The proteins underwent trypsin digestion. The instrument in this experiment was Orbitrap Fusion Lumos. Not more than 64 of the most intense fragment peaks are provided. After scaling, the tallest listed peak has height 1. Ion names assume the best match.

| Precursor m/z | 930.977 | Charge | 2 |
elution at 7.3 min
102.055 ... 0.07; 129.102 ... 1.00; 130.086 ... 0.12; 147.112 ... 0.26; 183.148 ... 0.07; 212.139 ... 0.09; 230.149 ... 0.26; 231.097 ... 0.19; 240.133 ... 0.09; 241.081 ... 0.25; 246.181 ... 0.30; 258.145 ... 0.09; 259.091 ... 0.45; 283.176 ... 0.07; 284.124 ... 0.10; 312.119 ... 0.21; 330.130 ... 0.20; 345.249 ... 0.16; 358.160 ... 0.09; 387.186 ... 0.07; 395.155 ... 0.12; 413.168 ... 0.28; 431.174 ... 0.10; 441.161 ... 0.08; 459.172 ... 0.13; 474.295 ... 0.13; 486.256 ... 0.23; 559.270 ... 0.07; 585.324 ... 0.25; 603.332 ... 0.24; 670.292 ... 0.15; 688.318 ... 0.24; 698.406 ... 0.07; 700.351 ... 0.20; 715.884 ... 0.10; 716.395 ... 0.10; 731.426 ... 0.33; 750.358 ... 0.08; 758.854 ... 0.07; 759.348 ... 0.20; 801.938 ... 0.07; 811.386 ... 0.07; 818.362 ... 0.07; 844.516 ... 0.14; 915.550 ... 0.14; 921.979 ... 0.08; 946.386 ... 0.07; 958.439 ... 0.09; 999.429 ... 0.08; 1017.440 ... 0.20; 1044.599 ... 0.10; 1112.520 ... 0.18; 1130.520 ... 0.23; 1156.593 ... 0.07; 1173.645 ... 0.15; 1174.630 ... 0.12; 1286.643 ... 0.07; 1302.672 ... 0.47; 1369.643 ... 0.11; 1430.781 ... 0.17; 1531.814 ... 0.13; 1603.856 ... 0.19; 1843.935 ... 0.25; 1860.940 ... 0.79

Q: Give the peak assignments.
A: 147.112 = y1, 246.181 = y2, 345.249 = y3, 474.295 = y4, 603.332 = y5, 731.426 = y6, 844.516 = y7, 915.550 = y8, 1044.599 = y9, 1173.645 = y10, 1302.672 = y11, 1430.781 = y12, 715.884 = y12(2+), 1531.814 = y13, 801.938 = y14(2+), 259.091 = b2, 330.130 = b3, 431.174 = b4, 559.270 = b5, 688.318 = b6, 946.386 = b8, 1017.440 = b9, 1130.520 = b10, 758.854 = b13(2+), 129.102 = y1-H2O, 130.086 = y1-NH3, 585.324 = y5-H2O, 1156.593 = y10-NH3, 241.081 = b2-H2O, 312.119 = b3-H2O, 413.168 = b4-H2O, 670.292 = b6-H2O, 999.429 = b9-H2O, 1112.520 = b10-H2O, 1369.643 = b12-H2O, 102.055 = a1, 231.097 = a2, 921.979 = parent-H2O(2+), 1860.940 = parent, 212.139 = internal TK-H2O, 230.149 = internal TK, 240.133 = internal KE-H2O, 258.145 = internal KE, 358.160 = internal EEV, 387.186 = internal KEE, 459.172 = internal EEEA, 486.256 = internal KEEV

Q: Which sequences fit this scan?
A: {"EEATKEEEAIKEEVVK": "99%"}